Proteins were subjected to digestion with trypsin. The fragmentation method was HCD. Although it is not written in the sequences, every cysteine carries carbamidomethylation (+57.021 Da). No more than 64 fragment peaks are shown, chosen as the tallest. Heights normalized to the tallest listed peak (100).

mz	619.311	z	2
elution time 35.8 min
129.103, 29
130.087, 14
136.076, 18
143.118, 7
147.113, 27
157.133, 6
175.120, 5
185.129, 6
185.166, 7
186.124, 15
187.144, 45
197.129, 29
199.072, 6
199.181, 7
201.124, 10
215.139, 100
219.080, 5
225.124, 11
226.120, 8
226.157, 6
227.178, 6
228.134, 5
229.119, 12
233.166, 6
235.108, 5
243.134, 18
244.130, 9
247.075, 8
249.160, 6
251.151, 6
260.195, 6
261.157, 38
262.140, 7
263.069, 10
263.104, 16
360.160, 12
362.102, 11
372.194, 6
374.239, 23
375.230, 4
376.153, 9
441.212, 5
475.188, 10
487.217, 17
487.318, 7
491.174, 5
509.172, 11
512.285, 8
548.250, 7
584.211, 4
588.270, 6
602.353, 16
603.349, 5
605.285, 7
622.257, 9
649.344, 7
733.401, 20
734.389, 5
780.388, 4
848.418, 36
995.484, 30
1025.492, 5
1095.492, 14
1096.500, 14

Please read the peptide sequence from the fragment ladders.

Precursor m/z 619.311 at 2+ works out to 1236.607 Da neutral mass.

The y ladder begins at 19.018 (water plus a proton) and is read from the C-terminus:
y1 147.113: +128.095 = K
y2 261.157: +114.044 = N
y3 374.239: +113.082 = L/I
y4 487.318: +113.079 = L/I
y5 602.353: +115.035 = D
y6 733.401: +131.048 = M
y7 848.418: +115.017 = D
y8 995.484: +147.066 = F
Between the last y ion and the whole peptide (MH+): 242.13 = maybe E + L/I, or K + N; order not shown

The steps fix <242.13>FDMDLLNK, where a mass stands for residues that they leave open. Each L may be isoleucine.

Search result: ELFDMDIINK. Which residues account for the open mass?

EL weighs 242.127, for the gap of 242.13.
Whole peptide: calculated 1236.606 Da, measured 1236.607.

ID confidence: confident
Explained peaks:
147.113 → y1
261.157 → y2
374.239 → y3
487.318 → y4
602.353 → y5
733.401 → y6
848.418 → y7
995.484 → y8
243.134 → b2
129.103 → y1-H2O
130.087 → y1-NH3
244.130 → y2-NH3
225.124 → b2-H2O
372.194 → b3-H2O
487.217 → b4-H2O
215.139 → a2
199.181 → internal II-CO
219.080 → internal DM-CO
227.178 → internal II
228.134 → internal IN
235.108 → internal FD-CO
247.075 → internal DM
263.104 → internal FD
360.160 → internal MDI
362.102 → internal DMD
475.188 → internal DMDI
509.172 → internal FDMD
Likely also present: IDM(+15.99)IDESEVLTIADEMHHIDK (4+), giving b2 229.119, y2 262.140, b3 376.153, y4 512.285, y5 649.344, y6 780.388, y9 1095.492